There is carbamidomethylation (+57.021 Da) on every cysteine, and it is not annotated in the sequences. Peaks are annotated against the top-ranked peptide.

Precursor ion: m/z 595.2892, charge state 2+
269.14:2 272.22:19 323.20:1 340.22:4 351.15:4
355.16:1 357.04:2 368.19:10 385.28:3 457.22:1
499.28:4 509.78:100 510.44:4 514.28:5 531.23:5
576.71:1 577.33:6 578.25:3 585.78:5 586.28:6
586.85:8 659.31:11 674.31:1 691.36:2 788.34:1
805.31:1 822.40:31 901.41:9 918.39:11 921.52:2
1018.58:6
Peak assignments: y2 (272.22), y3 (385.28), y4 (499.28), y5 (659.31), y6 (822.40), y7 (921.52), y8 (1018.58), y8++ (509.78), b3 (269.14), b4 (368.19), b5 (531.23), b6 (691.36), b8 (918.39), b4-NH3 (351.15), b5-NH3 (514.28), b6-NH3 (674.31), b7-NH3 (788.34), b8-NH3 (901.41), a4 (340.22), p-H2O++ (586.28)
Suggested sequence: GNPVYCNLPR
Match probability: 99%
Could also be: -
PTMs: only the fixed ones; Elemental formula: C51H80N16O15S; Calculated mass: 1188.5710 Da; Error: -6.0 ppm; Bonds covered: 7 of 9; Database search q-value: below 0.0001; Source protein: Ferredoxin--nitrite reductase, chloroplastic (AB1Y20_004709, A0AB34IXA9); Residues: 253-262; Measured neutral mass: 1188.564 Da

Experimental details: The sample is from Prymnesium parvum. Sample conditions: strain: 12B1; material: lyophilized cell pellet; extract: tryptic peptides (urea/SDS lysate). The protease used was trypsin. The instrument in this experiment was Orbitrap Fusion; ions were fragmented by CID. MS2 resolution: low (0.5 m/z tolerance).